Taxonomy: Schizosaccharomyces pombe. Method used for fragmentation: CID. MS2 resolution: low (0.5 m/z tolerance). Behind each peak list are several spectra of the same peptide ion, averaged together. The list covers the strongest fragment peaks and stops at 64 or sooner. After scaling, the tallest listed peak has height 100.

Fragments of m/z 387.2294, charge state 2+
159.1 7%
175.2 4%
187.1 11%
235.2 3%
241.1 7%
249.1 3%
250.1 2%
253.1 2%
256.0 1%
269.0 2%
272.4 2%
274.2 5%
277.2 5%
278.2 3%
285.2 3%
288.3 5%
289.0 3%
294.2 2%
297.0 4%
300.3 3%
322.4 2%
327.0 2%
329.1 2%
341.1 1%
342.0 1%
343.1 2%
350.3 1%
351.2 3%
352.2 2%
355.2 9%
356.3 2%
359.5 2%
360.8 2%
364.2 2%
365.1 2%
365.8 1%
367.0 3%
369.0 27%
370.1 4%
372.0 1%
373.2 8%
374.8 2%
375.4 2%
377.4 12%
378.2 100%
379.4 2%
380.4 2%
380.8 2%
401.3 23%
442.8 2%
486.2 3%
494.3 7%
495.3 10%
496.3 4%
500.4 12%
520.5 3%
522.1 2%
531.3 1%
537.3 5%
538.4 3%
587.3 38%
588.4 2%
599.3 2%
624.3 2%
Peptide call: DASVLLR
Match confidence: 0.95
Theoretical neutral mass: 772.4443 Da
Bond coverage: 5 of 6
Protein: U3 small nucleolar RNA-associated protein 20 (utp20, O60055)
Position in protein: 630-636
Protein's organism: Schizosaccharomyces pombe
Order not fixed by the main ion series: D1-A2
Fragment matches: 159.1 a2 | 175.2 y1 | 187.1 b2 | 274.2 b3 | 288.3 y2 | 355.2 b4-H2O | 356.3 b4-H2O isotope | 373.2 b4 | 378.2 prec-H2O^2+ | 401.3 y3 | 486.2 b5 | 500.4 y4 | 587.3 y5 | 588.4 y5 isotope | 599.3 b6